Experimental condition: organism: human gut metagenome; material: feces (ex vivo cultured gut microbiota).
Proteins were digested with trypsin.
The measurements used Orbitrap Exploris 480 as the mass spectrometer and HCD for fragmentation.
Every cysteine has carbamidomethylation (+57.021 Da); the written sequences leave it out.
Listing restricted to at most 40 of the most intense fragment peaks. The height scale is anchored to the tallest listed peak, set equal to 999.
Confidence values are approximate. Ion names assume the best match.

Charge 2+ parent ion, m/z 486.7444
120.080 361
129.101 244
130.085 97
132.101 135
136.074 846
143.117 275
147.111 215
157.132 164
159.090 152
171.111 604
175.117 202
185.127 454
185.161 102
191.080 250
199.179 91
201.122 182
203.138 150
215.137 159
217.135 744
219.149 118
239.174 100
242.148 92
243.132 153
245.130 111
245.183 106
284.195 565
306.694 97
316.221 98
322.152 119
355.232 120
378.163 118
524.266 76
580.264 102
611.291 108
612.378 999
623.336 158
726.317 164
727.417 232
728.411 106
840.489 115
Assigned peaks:
- y1+, 147.111
- y4+, 524.266
- y5+, 623.336
- y1-H2O+, 129.101
- y1-NH3+, 130.085
- a2+, 322.152
- immonium Y, 136.074
- immonium W, 159.090
Peptide matches:
#1 YWVDYVK: moderate